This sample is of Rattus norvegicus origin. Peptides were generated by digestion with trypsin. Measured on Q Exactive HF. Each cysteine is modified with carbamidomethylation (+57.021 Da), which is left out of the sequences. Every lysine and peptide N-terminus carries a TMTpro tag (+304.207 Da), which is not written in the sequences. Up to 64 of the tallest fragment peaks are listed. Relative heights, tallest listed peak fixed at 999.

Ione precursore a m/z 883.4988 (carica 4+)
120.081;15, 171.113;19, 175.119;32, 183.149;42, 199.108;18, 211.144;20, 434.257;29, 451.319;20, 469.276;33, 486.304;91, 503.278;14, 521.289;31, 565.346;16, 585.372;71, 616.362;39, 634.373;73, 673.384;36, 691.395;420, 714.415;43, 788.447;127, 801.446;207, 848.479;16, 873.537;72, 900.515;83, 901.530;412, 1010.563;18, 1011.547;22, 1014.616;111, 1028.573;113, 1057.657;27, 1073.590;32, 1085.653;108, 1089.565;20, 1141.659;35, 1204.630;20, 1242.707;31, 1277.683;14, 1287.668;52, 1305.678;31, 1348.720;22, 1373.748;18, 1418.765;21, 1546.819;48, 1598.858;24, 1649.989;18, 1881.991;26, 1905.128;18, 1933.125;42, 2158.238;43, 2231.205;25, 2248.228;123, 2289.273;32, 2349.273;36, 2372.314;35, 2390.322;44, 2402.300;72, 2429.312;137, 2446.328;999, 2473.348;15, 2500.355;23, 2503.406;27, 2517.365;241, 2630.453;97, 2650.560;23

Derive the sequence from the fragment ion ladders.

The 4+ precursor at m/z 883.4988 corresponds to a neutral mass of 3529.966 Da.

y series, read from the C-terminus, starting from water plus a proton (19.018):
y1 175.119: +156.101 = R
y? 486.304: +311.185 = a gap that this step does not resolve
y? 585.372: +99.068 = V
y? 714.415: +129.043 = E
y? 801.446: +87.031 = S
y? 900.515: +99.069 = V
y? 1028.573: +128.058 = Q
y? 1141.659: +113.086 = L/I
y? 1242.707: +101.048 = T
y? 1373.748: +131.041 = M
y? 1598.858: +225.110 = a mass that would fit P + Q
y? 1881.991: +283.133 = a mass that would fit P + W
y? 2248.228: +366.237 = a gap that this step does not resolve
y? 2349.273: +101.045 = T
y? 2446.328: +97.055 = P
y? 2517.365: +71.037 = A
y? 2630.453: +113.088 = L/I
Whole peptide (MH+) minus the last y ion: 900.52 = a gap that this step does not resolve

Starting from a proton (1.007), the b series reads from the N-terminus:
b1 434.257: +433.250 = E with the terminal +304.21
b2 521.289: +87.032 = S
b3 634.373: +113.084 = L/I
b4 691.395: +57.022 = G
b5 788.447: +97.052 = P
b6 901.530: +113.083 = L/I
b7 1014.616: +113.086 = L/I
b8 1085.653: +71.037 = A
b? 1649.989: +564.336 = a gap that this step does not resolve
b? 1933.125: +283.136 = a mass that would fit P + W
b? 2158.238: +225.113 = a mass that would fit P + Q
b? 2289.273: +131.035 = M
b? 2390.322: +101.049 = T
b? 2503.406: +113.084 = L/I

Together the steps give ESLGPLLAPT(366.237 Da)(283.136 Da)(225.113 Da)MTLQVSEV(311.185 Da)R, with each open stretch written as its mass. L = Leu or Ile.

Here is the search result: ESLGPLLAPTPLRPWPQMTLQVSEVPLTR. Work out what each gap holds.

PLR accounts for the 366.237 gap (calc. 366.238).
PW accounts for the 283.136 gap (calc. 283.132).
PQ accounts for the 225.113 gap (calc. 225.111).
PLT accounts for the 311.185 gap (calc. 311.185).
Whole peptide: calculated 3529.966 Da, measured 3529.966.

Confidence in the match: 0.99
What each peak is: 171.113: internal LG, 175.119: y1, 183.149: internal PL-CO, 199.108: internal PT, 211.144: internal PL, 434.257: b1, 469.276: y4-NH3, 486.304: y4, 503.278: b2-H2O, 521.289: b2, 565.346: internal PTPLR, 585.372: y5, 616.362: b3-H2O, 634.373: b3, 673.384: b4-H2O, 691.395: b4, 714.415: y6, 788.447: b5, 801.446: y7, 873.537: a6, 900.515: y8, 901.530: b6, 1010.563: y9-H2O, 1011.547: y9-NH3, 1014.616: b7, 1028.573: y9, 1057.657: a8, 1085.653: b8, 1141.659: y10, 1242.707: y11, 1373.748: y12, 1598.858: y14, 1649.989: b13, 1881.991: y16, 1905.128: a15, 1933.125: b15, 2158.238: b17, 2231.205: y19-NH3, 2248.228: y19, 2289.273: b18, 2349.273: y20, 2372.314: b19-H2O, 2390.322: b19, 2429.312: y21-NH3, 2446.328: y21, 2500.355: y22-NH3, 2503.406: b20, 2517.365: y22, 2630.453: y23